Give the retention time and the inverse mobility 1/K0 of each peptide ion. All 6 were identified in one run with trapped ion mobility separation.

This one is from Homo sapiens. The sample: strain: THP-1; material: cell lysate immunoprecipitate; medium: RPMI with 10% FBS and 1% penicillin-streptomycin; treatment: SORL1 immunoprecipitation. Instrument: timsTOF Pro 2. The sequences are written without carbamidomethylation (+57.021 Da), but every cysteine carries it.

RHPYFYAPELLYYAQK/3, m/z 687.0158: 29.3 min, 1/K0 0.931
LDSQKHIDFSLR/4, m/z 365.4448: 16.5 min, 1/K0 0.738
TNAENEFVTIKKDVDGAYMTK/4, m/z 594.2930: 25.2 min, 1/K0 0.863
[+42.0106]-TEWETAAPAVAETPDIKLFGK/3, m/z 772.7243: 36.4 min, 1/K0 0.927
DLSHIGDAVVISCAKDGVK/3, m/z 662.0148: 23.3 min, 1/K0 0.942
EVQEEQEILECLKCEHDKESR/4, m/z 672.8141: 22.9 min, 1/K0 0.869